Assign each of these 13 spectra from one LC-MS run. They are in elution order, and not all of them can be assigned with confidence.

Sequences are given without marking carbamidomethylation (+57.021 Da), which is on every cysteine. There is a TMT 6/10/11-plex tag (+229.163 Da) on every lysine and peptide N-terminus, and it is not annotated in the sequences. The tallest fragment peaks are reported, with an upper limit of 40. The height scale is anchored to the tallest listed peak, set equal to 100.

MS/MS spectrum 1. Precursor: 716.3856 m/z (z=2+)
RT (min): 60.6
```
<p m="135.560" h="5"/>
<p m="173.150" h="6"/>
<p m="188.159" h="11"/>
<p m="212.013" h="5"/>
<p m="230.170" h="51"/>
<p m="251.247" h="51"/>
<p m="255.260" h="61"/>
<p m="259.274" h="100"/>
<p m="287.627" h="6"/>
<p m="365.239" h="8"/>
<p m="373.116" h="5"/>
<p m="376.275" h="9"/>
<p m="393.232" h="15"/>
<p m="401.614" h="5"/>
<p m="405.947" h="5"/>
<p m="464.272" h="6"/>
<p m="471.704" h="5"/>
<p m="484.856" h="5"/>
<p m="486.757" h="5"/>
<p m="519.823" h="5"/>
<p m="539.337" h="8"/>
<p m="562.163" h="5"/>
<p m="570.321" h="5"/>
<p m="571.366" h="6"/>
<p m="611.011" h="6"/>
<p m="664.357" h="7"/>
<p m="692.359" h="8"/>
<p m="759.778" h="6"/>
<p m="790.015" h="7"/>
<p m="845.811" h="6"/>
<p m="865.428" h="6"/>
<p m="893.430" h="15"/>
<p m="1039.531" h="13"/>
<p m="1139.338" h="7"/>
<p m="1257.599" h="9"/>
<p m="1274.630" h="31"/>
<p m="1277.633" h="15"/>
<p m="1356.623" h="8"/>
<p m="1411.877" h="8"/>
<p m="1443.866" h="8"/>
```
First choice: YANNSNYK
Match probability: 0.70
Next best: another sequence or form 0.30
Measured neutral mass: 1430.757 Da
Peaks accounted for:
m/z 230.170: intact tag
m/z 893.430: b6+
m/z 393.232: b1+
m/z 1039.531: y7+
m/z 376.275: y1+
m/z 365.239: a1+
m/z 692.359: b4+
m/z 539.337: y2+
m/z 664.357: a4+
m/z 464.272: b2+

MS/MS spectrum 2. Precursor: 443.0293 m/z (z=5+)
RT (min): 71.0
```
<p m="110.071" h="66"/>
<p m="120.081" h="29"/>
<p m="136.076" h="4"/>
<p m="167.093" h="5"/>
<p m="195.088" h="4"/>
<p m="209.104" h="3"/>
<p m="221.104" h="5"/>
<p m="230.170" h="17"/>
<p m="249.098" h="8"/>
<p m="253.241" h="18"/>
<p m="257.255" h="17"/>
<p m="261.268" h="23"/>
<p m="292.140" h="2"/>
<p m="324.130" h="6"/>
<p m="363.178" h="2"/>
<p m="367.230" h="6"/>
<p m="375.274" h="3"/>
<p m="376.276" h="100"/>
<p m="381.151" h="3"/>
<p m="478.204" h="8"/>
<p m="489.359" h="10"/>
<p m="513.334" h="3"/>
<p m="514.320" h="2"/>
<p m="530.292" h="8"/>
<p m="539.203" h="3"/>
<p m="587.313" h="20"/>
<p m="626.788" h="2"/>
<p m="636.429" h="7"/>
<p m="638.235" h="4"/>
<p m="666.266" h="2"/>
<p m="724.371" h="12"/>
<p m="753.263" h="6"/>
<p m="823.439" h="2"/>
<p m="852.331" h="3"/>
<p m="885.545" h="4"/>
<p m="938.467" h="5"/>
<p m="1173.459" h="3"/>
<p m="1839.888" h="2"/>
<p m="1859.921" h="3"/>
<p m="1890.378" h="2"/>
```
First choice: HYGHVDCPGHADFIK
Match probability: 0.99
Share of listed intensity explained: 74%
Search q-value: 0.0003
Measured neutral mass: 2210.110 Da
Order not fixed by the main ion series: C7-G9, H10-D12
Peaks accounted for:
m/z 376.276: y1+
m/z 110.071: imm. H
m/z 120.081: imm. F
m/z 587.313: b3+
m/z 230.170: intact tag
m/z 724.371: b4+
m/z 489.359: y2+
m/z 478.204: internal-PGHAD
m/z 530.292: b2+
m/z 636.429: y3+
m/z 367.230: b1+
m/z 324.130: internal-HAD
m/z 938.467: b6+
m/z 167.093: internal-GH-CO
m/z 195.088: internal-GH
m/z 136.076: imm. Y
m/z 381.151: internal-GHAD
m/z 209.104: internal-HA
m/z 823.439: b5+
m/z 626.788: b9++
m/z 292.140: internal-PGH
m/z 363.178: internal-PGHA

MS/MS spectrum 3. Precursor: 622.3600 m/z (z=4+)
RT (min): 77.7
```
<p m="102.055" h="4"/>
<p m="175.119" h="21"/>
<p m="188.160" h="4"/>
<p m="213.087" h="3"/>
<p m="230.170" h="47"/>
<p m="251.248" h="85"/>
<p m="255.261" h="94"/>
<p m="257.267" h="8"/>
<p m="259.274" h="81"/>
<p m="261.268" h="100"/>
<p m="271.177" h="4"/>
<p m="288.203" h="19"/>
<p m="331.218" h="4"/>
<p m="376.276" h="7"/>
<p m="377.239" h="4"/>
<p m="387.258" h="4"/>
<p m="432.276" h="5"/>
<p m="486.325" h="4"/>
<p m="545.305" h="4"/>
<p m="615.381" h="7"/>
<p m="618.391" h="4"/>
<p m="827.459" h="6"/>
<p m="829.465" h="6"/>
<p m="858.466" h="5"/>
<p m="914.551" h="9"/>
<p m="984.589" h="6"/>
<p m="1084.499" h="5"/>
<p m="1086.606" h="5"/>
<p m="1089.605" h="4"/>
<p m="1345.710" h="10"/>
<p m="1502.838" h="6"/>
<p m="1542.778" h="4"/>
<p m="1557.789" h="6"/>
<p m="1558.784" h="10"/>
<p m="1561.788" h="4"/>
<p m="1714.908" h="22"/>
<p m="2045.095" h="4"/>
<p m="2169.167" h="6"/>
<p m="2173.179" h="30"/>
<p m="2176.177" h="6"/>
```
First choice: GGAKPDLTEEQKQEIR
Match probability: 0.90
Share of listed intensity explained: 20%
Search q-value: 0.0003
Measured neutral mass: 2485.411 Da
Order not fixed by the main ion series: G1-K4, P5-D6, L7-K12, Q13-E14
Peaks accounted for:
m/z 230.170: intact tag
m/z 1714.908: y12+
m/z 175.119: y1+
m/z 288.203: y2+
m/z 1502.838: y10+
m/z 984.589: b6+
m/z 545.305: y4+
m/z 271.177: y2-NH3+
m/z 102.055: imm. E
m/z 387.258: a3+

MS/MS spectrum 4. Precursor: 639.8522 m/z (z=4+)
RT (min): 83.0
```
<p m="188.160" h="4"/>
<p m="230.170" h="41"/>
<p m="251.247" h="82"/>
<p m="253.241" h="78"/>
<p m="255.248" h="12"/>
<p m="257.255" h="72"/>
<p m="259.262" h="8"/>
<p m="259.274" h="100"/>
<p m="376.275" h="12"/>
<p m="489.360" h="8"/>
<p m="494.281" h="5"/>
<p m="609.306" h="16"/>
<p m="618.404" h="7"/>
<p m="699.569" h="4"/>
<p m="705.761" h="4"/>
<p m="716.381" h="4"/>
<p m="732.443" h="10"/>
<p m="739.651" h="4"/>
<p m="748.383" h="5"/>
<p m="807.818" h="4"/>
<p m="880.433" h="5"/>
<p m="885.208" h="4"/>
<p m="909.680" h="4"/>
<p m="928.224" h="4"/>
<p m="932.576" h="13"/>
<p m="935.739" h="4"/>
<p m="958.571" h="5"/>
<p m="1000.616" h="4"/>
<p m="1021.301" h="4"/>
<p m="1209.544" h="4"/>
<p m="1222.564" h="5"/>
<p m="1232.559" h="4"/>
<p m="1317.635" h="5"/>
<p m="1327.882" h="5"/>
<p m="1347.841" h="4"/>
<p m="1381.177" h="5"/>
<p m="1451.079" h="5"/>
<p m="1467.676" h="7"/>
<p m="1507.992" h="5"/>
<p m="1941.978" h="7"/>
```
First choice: TYDRDNSGTIDKNELK
Match probability: 0.90
Share of listed intensity explained: 21%
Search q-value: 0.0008
Measured neutral mass: 2555.380 Da
Order not fixed by the main ion series: T1-Y2, R4-D5, N6-D11
Peaks accounted for:
m/z 230.170: intact tag
m/z 609.306: b3+
m/z 376.275: y1+
m/z 732.443: y4+
m/z 489.360: y2+
m/z 1467.676: b11+
m/z 618.404: y3+
m/z 748.383: b4-NH3+
m/z 880.433: b5+
m/z 494.281: b2+
m/z 1222.564: b9-NH3+

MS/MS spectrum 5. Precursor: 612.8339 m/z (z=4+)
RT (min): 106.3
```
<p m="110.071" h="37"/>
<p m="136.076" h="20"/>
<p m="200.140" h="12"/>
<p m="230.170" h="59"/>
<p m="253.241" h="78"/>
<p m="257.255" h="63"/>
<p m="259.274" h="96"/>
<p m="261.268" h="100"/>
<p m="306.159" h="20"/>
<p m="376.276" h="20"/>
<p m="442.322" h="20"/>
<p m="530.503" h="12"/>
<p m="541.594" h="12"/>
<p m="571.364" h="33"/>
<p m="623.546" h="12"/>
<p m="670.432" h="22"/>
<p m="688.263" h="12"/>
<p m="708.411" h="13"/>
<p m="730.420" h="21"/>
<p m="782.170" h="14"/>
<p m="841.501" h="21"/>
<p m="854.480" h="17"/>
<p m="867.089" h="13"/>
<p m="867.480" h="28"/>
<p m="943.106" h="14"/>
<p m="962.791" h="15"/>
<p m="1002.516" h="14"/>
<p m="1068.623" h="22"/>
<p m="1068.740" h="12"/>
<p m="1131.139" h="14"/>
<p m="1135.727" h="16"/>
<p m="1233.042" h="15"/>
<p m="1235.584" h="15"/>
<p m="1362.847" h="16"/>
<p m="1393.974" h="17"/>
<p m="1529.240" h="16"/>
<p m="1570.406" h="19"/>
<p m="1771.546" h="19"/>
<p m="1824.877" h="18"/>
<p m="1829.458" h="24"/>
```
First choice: IVEVNGVNIGNENHQQVVTR
Match probability: 0.90
Share of listed intensity explained: 23%
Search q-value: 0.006
Measured neutral mass: 2447.306 Da
Order not fixed by the main ion series: I1-V2, N5-G6, V7-N13, Q15-R20
Peaks accounted for:
m/z 230.170: intact tag
m/z 110.071: imm. H
m/z 571.364: b3+
m/z 867.480: y7+
m/z 670.432: b4+
m/z 730.420: y6+
m/z 841.501: b6+
m/z 442.322: b2+

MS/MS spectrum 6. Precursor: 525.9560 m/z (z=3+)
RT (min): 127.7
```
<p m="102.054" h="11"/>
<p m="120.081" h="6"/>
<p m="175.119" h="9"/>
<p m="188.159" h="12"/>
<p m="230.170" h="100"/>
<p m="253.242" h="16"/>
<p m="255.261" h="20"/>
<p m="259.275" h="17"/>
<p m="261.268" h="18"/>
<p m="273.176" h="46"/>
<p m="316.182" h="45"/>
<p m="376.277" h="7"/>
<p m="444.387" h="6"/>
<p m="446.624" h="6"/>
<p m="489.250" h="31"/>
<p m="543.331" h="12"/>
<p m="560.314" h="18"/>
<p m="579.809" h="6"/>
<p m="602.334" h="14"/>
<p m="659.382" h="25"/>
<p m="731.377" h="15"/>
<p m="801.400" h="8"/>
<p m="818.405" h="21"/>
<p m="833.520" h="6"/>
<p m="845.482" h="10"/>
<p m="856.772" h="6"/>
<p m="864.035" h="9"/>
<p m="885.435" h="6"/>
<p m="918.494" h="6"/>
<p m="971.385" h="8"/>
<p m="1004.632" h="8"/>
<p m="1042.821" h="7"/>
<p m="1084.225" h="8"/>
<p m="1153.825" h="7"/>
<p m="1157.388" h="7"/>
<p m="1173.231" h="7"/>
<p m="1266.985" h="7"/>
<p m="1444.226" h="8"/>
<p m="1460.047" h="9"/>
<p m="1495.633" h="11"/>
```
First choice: SGDLESVVNGTIR
Match probability: 0.99
Share of listed intensity explained: 42%
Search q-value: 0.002
Measured neutral mass: 1574.846 Da
Order not fixed by the main ion series: S1-D3, N9-I12
Peaks accounted for:
m/z 230.170: intact tag
m/z 489.250: b3+
m/z 659.382: y6+
m/z 818.405: b6+
m/z 560.314: y5+
m/z 731.377: b5+
m/z 602.334: b4+
m/z 102.054: imm. E
m/z 845.482: y8+
m/z 175.119: y1+

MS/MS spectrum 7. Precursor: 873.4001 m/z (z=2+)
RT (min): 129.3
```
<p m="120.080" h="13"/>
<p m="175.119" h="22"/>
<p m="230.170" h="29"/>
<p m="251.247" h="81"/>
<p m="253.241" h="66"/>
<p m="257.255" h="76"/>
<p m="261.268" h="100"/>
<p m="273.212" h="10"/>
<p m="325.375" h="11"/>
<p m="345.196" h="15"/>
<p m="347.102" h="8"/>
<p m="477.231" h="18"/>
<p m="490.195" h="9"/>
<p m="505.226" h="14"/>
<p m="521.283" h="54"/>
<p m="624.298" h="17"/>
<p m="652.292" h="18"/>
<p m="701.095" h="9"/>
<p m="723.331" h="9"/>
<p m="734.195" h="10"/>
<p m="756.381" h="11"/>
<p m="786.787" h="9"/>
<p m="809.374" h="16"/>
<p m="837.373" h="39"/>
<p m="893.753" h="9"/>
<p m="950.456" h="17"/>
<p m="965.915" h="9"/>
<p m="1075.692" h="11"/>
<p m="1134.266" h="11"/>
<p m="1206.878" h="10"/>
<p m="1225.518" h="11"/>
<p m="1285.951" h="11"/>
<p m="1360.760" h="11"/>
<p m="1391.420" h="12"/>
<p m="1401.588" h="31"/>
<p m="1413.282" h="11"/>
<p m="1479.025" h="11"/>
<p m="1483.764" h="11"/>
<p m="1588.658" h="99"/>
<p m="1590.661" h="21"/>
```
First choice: DCFANICDAQFR
Match probability: 0.99
Share of listed intensity explained: 35%
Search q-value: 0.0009
Measured neutral mass: 1744.786 Da
Order not fixed by the main ion series: C7-D8, A9-F11
Peaks accounted for:
m/z 521.283: y4+
m/z 837.373: b5+
m/z 1401.588: y11+
m/z 230.170: intact tag
m/z 175.119: y1+
m/z 652.292: b3+
m/z 477.231: a2+
m/z 950.456: b6+
m/z 624.298: a3+
m/z 809.374: a5+
m/z 345.196: b1+
m/z 505.226: b2+
m/z 120.080: imm. F
m/z 1225.518: b8+
m/z 723.331: b4+
m/z 347.102: internal-CDA

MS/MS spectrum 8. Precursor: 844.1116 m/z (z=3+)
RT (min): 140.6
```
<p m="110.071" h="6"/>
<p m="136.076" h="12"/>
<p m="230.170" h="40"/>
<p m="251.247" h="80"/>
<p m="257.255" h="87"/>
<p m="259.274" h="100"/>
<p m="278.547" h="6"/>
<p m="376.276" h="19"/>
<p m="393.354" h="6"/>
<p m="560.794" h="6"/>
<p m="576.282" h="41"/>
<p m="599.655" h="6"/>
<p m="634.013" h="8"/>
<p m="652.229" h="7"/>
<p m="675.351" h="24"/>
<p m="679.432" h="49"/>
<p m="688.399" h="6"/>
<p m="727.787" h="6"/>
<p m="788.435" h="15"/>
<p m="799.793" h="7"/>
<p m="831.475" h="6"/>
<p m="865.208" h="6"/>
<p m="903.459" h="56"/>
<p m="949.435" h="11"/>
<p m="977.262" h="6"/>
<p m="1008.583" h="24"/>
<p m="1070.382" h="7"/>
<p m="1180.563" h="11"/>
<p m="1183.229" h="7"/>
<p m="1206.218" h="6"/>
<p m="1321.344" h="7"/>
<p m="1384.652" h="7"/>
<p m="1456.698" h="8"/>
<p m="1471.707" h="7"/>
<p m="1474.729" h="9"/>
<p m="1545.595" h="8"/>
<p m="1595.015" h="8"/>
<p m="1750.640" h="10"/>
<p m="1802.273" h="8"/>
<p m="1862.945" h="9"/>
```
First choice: GSSDVIDYNGERTLDGFVK
Match probability: 0.90
Share of listed intensity explained: 39%
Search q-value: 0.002
Measured neutral mass: 2529.313 Da
Order not fixed by the main ion series: G1-D4, Y8-N9, G10-R12, T13-D15, G16-V18
Peaks accounted for:
m/z 903.459: b7+
m/z 679.432: y4+
m/z 576.282: b4+
m/z 230.170: intact tag
m/z 1008.583: y7+
m/z 675.351: b5+
m/z 376.276: y1+
m/z 788.435: b6+
m/z 136.076: imm. Y
m/z 1180.563: b9+

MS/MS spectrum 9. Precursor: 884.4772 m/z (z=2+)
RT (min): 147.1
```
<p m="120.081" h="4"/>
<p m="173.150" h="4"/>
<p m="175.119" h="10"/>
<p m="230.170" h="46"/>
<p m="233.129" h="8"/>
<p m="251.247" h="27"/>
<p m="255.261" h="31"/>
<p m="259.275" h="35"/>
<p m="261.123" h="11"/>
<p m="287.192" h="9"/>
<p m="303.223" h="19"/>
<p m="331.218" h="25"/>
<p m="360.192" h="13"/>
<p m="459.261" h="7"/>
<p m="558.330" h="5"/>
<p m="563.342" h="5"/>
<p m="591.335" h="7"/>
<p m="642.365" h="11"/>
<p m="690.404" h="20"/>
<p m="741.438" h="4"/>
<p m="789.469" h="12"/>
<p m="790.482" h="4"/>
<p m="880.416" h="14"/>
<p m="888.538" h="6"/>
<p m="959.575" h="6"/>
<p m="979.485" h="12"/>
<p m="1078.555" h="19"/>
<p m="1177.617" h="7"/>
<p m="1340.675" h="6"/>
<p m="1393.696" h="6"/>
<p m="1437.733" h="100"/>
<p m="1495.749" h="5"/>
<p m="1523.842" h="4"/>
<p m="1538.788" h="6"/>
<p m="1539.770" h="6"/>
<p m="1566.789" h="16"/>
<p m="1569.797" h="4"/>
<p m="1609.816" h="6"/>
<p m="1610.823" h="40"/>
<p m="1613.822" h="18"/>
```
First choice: TPYVVVAFQETER
Match probability: 0.99
Share of listed intensity explained: 60%
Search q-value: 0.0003
Measured neutral mass: 1766.940 Da
Order not fixed by the main ion series: F8-E12
Peaks accounted for:
m/z 1437.733: y12+
m/z 230.170: intact tag
m/z 331.218: b1+
m/z 690.404: b4+
m/z 303.223: a1+
m/z 1078.555: y9+
m/z 880.416: y7+
m/z 360.192: internal-PYV
m/z 979.485: y8+
m/z 789.469: b5+
m/z 261.123: internal-PY
m/z 175.119: y1+
m/z 233.129: internal-PY-CO
m/z 1177.617: y10+
m/z 591.335: b3+
m/z 459.261: internal-PYVV
m/z 959.575: b7+
m/z 1340.675: y11+
m/z 888.538: b6+
m/z 563.342: a3+
m/z 558.330: internal-PYVVV
m/z 120.081: imm. F

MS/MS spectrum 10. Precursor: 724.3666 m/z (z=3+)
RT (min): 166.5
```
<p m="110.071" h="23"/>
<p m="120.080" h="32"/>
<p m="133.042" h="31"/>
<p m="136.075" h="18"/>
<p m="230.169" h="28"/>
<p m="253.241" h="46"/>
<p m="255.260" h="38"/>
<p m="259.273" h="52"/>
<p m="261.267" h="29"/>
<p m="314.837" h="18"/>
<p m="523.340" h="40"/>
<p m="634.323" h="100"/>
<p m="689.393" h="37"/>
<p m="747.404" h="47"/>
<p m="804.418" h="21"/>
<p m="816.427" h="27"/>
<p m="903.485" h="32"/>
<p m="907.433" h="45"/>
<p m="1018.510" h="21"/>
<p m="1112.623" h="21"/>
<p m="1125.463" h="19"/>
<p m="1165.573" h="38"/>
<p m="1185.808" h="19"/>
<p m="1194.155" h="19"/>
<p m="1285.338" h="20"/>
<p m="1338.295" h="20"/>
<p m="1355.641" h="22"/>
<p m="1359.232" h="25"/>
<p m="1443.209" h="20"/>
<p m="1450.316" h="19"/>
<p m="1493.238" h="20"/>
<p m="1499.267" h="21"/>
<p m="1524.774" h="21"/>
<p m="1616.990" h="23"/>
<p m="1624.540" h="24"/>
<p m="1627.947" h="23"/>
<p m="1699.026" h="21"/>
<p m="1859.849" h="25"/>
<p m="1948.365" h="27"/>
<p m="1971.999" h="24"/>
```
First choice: DTSTICVFDVDGTLTAAR
Match probability: 0.90
Share of listed intensity explained: 37%
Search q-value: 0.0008
Measured neutral mass: 2170.078 Da
Order not fixed by the main ion series: D1-T4, G12-R18
Peaks accounted for:
m/z 634.323: b4+
m/z 747.404: b5+
m/z 907.433: b6+
m/z 1165.573: y11+
m/z 689.393: y7+
m/z 120.080: imm. F
m/z 903.485: y9+
m/z 133.042: imm. C(cam)
m/z 230.169: intact tag
m/z 1018.510: y10+
m/z 804.418: y8+

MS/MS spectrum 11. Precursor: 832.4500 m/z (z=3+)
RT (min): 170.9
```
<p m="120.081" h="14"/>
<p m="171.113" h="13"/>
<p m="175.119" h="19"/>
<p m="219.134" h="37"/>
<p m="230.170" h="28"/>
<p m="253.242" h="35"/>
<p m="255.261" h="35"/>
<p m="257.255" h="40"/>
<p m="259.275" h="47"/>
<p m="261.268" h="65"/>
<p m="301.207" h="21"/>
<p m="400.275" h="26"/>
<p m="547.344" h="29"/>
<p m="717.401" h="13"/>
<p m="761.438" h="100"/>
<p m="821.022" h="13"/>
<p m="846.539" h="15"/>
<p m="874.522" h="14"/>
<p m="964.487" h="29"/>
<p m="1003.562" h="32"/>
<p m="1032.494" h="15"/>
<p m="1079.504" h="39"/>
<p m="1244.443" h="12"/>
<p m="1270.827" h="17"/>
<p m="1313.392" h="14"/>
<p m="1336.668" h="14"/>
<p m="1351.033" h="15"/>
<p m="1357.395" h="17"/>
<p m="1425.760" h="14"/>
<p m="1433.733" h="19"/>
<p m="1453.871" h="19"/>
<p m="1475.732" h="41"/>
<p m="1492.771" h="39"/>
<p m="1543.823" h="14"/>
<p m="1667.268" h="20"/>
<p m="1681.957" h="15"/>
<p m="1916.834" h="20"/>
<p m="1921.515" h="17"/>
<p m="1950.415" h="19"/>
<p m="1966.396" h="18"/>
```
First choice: AVFVDLEPTVVDEVRTGTYR
Match probability: 0.90
Share of listed intensity explained: 38%
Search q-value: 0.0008
Measured neutral mass: 2494.328 Da
Order not fixed by the main ion series: V4-D5, P8-Y19
Peaks accounted for:
m/z 761.438: b5+
m/z 1079.504: y9-NH3+
m/z 1492.771: y13+
m/z 1003.562: b7+
m/z 547.344: b3+
m/z 964.487: y8-NH3+
m/z 230.170: intact tag
m/z 400.275: b2+
m/z 301.207: b1+
m/z 175.119: y1+
m/z 874.522: b6+
m/z 120.081: imm. F

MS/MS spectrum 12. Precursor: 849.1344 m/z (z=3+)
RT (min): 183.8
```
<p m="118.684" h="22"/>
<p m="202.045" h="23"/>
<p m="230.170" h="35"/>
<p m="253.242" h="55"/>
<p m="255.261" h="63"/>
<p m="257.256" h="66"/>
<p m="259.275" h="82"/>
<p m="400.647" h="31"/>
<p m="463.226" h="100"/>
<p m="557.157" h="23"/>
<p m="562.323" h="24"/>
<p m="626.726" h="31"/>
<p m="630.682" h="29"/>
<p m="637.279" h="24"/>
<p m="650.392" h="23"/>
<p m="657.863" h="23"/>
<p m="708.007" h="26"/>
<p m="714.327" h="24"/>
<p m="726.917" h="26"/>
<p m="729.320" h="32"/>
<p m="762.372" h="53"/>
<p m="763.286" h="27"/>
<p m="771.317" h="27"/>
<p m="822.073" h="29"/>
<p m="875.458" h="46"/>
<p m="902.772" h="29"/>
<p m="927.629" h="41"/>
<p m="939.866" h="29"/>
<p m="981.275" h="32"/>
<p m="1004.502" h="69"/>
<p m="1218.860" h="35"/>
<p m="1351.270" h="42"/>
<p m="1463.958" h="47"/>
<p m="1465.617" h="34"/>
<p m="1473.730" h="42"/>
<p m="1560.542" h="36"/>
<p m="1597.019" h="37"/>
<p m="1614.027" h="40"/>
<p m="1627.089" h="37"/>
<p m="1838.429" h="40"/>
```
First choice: KLEQDINELEIALDSSNR
Match probability: 0.90
Share of listed intensity explained: 21%
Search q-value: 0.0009
Measured neutral mass: 2544.381 Da
Order not fixed by the main ion series: K1-N7, E8-L9, A12-D14, S15-R18
Peaks accounted for:
m/z 463.226: y4+
m/z 1004.502: y9+
m/z 762.372: y7+
m/z 875.458: y8+
m/z 230.170: intact tag
m/z 650.392: b7++

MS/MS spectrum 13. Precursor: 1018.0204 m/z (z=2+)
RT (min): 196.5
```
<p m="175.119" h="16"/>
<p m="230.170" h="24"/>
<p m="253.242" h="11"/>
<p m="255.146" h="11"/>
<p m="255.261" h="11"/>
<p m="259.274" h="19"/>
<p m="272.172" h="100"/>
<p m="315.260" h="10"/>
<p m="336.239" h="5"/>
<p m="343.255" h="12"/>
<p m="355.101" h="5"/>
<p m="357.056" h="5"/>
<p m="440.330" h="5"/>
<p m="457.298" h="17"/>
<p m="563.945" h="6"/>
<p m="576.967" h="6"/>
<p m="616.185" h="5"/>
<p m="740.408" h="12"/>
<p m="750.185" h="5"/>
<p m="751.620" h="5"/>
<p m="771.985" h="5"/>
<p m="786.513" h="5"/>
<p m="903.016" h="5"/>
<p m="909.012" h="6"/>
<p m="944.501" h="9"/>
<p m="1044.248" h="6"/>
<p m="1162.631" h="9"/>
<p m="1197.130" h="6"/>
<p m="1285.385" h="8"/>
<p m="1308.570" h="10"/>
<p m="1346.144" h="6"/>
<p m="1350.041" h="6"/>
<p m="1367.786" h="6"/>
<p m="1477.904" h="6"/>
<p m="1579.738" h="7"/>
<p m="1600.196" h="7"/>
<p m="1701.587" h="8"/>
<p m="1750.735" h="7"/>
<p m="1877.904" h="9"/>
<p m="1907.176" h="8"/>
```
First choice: INPGEFGLFLSDEDPR
Match probability: 0.90
Share of listed intensity explained: 49%
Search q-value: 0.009
Measured neutral mass: 2034.026 Da
Order not fixed by the main ion series: P3-E5, F6-G7, L8-D14
Peaks accounted for:
m/z 272.172: y2+
m/z 230.170: intact tag
m/z 457.298: b2+
m/z 175.119: y1+
m/z 343.255: b1+
m/z 740.408: b5+
m/z 255.146: y2-NH3+
m/z 315.260: a1+
m/z 944.501: b7+

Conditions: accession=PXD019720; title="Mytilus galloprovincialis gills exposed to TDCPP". Sample origin: Mytilus galloprovincialis. Gill proteins extracted in urea/thiourea/CHAPS, pooled (4 gills), acetone-precipitated, reduced, alkylated, trypsin-digested, TMT6plex-labelled, high-pH reversed-phase fractionated (8 fractions); nanoLC-MS/MS on an LTQ Orbitrap Elite. Proteins were digested with trypsin. Acquired on LTQ Orbitrap Elite.